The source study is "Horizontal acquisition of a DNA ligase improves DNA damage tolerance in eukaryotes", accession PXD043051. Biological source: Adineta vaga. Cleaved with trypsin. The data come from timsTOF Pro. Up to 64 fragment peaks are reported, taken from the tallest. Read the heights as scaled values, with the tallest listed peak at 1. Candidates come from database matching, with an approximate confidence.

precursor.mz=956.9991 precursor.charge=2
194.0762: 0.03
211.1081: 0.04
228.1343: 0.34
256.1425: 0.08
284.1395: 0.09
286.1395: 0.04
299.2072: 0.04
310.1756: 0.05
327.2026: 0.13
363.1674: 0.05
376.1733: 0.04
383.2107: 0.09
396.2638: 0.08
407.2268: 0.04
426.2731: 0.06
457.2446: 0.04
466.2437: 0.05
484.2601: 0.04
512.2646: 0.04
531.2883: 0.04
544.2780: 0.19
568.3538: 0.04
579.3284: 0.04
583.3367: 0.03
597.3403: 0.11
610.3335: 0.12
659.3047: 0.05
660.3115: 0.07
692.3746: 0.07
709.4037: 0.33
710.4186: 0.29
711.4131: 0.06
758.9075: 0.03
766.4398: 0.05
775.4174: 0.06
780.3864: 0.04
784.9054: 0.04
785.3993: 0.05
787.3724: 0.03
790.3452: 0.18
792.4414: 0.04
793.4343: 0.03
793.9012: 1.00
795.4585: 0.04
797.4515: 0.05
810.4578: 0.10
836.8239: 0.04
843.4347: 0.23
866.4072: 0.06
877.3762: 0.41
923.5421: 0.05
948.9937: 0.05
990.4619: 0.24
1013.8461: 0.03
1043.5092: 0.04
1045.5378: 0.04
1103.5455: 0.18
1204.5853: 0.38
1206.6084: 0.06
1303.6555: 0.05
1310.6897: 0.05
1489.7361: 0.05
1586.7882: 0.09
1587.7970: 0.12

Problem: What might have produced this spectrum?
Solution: LNVPWVTLLSMDSFYK, probability 99%

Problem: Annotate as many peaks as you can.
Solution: y2 = 310.18 | y3 = 457.24 | y4 = 544.28 | y5 = 659.30 | y6 = 790.35 | y7 = 877.38 | y8 = 990.46 | y9 = 1103.55 | y10 = 1204.59 | y11 = 1303.66 | y12 = 1489.74 | y13 = 1586.79 | y13^2 = 793.90 | y14^2 = 843.43 | b2 = 228.13 | b3 = 327.20 | b5 = 610.33 | b6 = 709.40 | b7 = 810.46 | b8 = 923.54 | b2-NH3 = 211.11 | b4-NH3 = 407.23 | b6-NH3 = 692.37 | b7-H2O = 792.44 | a3 = 299.21 | int. PW-CO = 256.14 | int. PW = 284.14 | int. VPW = 383.21 | int. PWVTL = 597.34 | y13 M+1 = 1587.80